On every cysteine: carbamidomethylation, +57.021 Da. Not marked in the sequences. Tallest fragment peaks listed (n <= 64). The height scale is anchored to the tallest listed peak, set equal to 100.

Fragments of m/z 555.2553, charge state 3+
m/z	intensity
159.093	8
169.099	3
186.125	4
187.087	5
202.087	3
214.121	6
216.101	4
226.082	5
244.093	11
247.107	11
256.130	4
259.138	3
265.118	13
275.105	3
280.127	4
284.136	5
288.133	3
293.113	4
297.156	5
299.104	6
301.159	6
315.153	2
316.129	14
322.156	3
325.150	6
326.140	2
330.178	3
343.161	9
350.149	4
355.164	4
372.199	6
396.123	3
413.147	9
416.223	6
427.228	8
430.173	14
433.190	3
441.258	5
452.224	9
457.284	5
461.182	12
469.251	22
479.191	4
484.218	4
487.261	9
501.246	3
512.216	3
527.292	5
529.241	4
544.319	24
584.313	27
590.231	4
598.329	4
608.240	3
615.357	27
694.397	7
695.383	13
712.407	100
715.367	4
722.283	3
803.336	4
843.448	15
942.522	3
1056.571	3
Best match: EYWENVMPASGRPK
Certainty: 0.99
Other candidates: n/a
Modifications: none | Calculated mass: 1662.7824 Da | Error: -23.0 ppm | Matched intensity: 78% | Bonds covered: 9 of 13 | Residues the ladder does not order: E1-Y2, G11-K14
Assignments:
y4: 457.284
y5: 544.319
y6: 615.357
y7: 712.407
y8: 843.448
y9: 942.522
y10: 1056.571
b2: 293.113
b3: 479.191
b4: 608.240
b5: 722.283
y5-NH3: 527.292
y6-NH3: 598.329
y7-H2O: 694.397
y7-NH3: 695.383
y11-H2O(2+): 584.313
b2-H2O: 275.105
b3-H2O: 461.182
b4-H2O: 590.231
b6-H2O: 803.336
a2: 265.118
internal PA: 169.099
internal NV-CO: 186.125
internal NV: 214.121
internal ASG: 216.101
internal EN-H2O: 226.082
internal EN: 244.093
internal PAS: 256.130
internal WE-CO: 288.133
internal SGR: 301.159
internal WE: 316.129
internal YW-CO: 322.156
internal ENV-H2O: 325.150
internal ENV: 343.161
internal YW: 350.149
internal ASGR: 372.199
internal WEN: 430.173
internal PASGR: 469.251
internal WENV: 529.241
Imm-W: 159.093

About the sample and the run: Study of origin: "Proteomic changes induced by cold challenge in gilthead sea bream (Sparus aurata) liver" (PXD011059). Source species: Sparus aurata. Experimental condition: material: liver (pool of three fish); time: t1 (end of 4-week cooling to 11 °C); medium: experimental feed formulation; setting: recirculating aquaculture system tanks; extract: urea/thiourea/CHAPS protein extract, filter-aided tryptic digest. The protein sample was treated with trypsin for digestion. Run on Q-Tof Ultima.